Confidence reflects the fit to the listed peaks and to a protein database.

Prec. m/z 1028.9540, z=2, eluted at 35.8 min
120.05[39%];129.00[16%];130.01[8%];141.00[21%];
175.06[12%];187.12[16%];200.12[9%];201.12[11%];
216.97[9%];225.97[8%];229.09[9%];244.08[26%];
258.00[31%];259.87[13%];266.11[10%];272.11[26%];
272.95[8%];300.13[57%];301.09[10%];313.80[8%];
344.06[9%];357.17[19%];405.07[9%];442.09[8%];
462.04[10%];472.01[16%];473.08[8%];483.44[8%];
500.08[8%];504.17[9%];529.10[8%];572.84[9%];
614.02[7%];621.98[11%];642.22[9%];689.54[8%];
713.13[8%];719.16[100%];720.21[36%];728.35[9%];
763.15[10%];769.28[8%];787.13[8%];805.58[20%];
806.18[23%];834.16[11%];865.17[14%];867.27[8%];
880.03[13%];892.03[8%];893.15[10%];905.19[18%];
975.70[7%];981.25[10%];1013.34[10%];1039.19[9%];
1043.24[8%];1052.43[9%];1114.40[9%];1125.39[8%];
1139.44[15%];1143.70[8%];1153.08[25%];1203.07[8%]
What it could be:
1. LWFPC[Carbamidomethyl]VDSFADPC[Carbamidomethyl]TWR, probability 0.99
PTMs: carbamidomethylation on C5 and carbamidomethylation on C13; Calculated mass: 2055.8971 Da; Bond coverage: 9 of 15; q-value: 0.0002; Species: Drosophila melanogaster; Residues the ladder does not order: L1-W2, F3-D7, T14-W15
Annotation:
719.16	y5
300.13	b2
120.05	imm F
720.21	y5 13C
272.11	a2
905.19	y7
1139.44	y9
175.06	y1
834.16	y6
621.98	y4
462.04	y3
344.06	y2-NH3
1052.43	y8

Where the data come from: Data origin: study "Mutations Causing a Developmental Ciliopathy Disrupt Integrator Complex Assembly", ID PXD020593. The study covers Drosophila melanogaster and Homo sapiens. Sample details: strain: S2. Protease used: trypsin. Acquisition instrument: Orbitrap Fusion. The fragment scans are low resolution (about ±0.5 m/z).